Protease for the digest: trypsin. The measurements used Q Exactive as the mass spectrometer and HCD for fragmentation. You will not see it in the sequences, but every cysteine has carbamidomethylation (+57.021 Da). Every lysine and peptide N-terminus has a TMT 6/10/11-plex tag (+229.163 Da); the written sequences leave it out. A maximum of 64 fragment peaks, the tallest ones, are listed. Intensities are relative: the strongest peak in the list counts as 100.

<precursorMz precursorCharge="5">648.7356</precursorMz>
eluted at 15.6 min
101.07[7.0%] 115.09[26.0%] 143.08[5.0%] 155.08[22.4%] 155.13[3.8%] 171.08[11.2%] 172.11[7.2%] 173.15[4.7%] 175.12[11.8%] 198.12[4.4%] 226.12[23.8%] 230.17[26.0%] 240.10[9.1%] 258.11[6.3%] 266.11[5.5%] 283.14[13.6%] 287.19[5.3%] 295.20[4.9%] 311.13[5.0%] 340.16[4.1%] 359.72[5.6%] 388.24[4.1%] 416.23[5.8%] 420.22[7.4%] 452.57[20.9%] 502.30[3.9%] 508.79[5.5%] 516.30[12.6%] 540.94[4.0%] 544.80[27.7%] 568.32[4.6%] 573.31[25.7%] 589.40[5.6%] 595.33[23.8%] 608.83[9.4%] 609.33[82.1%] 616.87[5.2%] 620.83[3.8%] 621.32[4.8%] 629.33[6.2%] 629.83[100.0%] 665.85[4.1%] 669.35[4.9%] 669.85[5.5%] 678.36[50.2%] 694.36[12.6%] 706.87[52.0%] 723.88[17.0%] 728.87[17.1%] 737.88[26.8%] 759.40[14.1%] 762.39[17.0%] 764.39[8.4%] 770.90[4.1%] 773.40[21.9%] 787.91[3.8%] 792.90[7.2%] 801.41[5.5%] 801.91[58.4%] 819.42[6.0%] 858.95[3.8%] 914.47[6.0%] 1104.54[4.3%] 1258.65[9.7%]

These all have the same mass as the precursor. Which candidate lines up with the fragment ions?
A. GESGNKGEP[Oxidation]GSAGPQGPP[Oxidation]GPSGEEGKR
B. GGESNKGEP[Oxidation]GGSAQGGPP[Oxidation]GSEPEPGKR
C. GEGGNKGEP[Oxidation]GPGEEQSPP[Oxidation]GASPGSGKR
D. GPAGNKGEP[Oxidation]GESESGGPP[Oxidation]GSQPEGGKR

Option A.

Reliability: highly likely
Identified fragments: y(10)(2+) at 629.83, b(8)(2+) at 609.33, b(13)(2+) at 801.91, y(12)(2+) at 706.87, y(11)(2+) at 678.36, b(11)(2+) at 737.88, cleaved tag at 230.17, y(9)(2+) at 573.31, int(PQ) at 226.12, int(GP) at 155.08, b(12)(2+) at 773.40, y(11)(3+) at 452.57, b(11)-H2O(2+) at 728.87, y(13)-NH3(2+) at 762.39, int(GPQ) at 283.14, b(6)(2+) at 516.30, b(10)(2+) at 694.36, y(1) at 175.12, int(P[Oxidation]G) at 171.08, y(10) at 1258.65, int(P[Oxidation]GS-H2O) at 240.10, b(12)-H2O(2+) at 764.39, y(10)(3+) at 420.22, b(13)-H2O(2+) at 792.90, immonium Q at 101.07, int(P[Oxidation]GS) at 258.11, b(15)(2+) at 914.47, y(14)(2+) at 819.42, b(2) at 416.23, y(4)(2+) at 359.72, y(3) at 589.40, y(11)-NH3(2+) at 669.85, b(1) at 287.19, int(P[Oxidation]G-CO) at 143.08, y(3)(2+) at 295.20, y(11)-H2O(2+) at 669.35, y(10)-NH3(2+) at 621.32, int(PQ-CO) at 198.12, a(2) at 388.24, y(13)(2+) at 770.90, b(9)(2+) at 665.85, int(GPQG) at 340.16, y(10)-H2O(2+) at 620.83